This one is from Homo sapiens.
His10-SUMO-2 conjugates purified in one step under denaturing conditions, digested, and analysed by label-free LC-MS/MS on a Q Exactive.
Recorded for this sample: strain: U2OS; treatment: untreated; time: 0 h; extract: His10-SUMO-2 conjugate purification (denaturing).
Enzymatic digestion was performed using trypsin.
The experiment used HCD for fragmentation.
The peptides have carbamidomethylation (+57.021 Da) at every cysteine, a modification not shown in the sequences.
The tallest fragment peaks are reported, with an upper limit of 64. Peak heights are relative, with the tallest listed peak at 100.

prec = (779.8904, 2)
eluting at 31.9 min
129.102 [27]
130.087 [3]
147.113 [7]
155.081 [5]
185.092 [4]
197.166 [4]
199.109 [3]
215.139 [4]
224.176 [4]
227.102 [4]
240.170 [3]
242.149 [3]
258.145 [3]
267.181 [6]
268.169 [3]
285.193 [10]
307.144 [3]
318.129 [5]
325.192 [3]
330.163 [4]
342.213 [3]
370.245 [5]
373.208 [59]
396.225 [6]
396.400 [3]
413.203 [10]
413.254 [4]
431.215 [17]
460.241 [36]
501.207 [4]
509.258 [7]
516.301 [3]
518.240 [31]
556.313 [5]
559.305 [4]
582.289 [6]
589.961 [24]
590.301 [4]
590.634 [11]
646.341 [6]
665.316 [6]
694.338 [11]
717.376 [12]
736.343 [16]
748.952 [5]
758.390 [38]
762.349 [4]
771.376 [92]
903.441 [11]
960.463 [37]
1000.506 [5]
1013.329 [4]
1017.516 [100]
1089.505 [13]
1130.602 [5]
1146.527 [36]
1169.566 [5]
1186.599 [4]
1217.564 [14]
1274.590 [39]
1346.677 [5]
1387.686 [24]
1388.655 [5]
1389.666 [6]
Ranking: {"[+43.0058]-KLGAGEGGEASVSPEK": 0.99}
PTMs: carbamylation on the N-terminus
Formula: C64H107N19O26
Calculated monoisotopic mass: 1557.7635 Da
Precursor error: +1.8 ppm
From protein: Treacle protein (TCOF1, Q13428)
Species: Homo sapiens
Observed mass: 1557.766 Da
Order not fixed by the main ion series: G8-E9, P14-E15
Fragment annotation: 147.113 [y1], 373.208 [y3], 460.241 [y4], 559.305 [y5], 646.341 [y6], 717.376 [y7], 903.441 [y9], 960.463 [y10], 1089.505 [y11], 1146.527 [y12], 1217.564 [y13], 1274.590 [y14], 694.338 [y15^2], 285.193 [b2], 342.213 [b3], 413.254 [b4], 129.102 [y1-18], 130.087 [y1-17], 258.145 [y2-18], 267.181 [b2-18], 268.169 [b2-17], 325.192 [b3-17], 396.225 [b4-17], 582.289 [b6-17], 771.376 [parent-17^2], 185.092 [int SP], 199.109 [int PE-28], 227.102 [int PE], 242.149 [int LGA], 413.203 [int VSPE]